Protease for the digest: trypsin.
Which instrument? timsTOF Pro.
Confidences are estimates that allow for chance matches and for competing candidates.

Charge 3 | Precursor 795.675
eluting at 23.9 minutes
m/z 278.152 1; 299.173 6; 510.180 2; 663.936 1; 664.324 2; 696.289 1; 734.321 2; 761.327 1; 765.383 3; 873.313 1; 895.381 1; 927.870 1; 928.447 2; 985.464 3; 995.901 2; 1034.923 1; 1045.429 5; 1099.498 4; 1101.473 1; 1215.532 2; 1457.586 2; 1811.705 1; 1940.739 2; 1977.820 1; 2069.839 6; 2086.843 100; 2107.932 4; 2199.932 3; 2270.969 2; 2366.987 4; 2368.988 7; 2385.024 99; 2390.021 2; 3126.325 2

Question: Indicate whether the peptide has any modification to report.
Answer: Yes. Reportable: carbamidomethylation on C6.

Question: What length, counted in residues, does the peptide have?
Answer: The peptide is 20 residues long.

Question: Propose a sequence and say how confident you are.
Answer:
#1 NAIPHC(+57.02)DSFEDNGYTKEEMK | firm

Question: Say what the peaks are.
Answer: 2086.843 = y17 | 2385.024 = precursor | 299.173 = b3 | 2069.839 = y17-NH3 | 1045.429 = b18-H2O++ | 1099.498 = y9 | 2199.932 = y18 | 765.383 = y6 | 985.464 = y8 | 2270.969 = y19 | 664.324 = y5 | 928.447 = y7 | 510.180 = int(PHC(+57.02)D) | 1457.586 = b13 | 278.152 = y2 | 696.289 = y17+++ | 895.381 = b8 | 1034.923 = y17-H2O++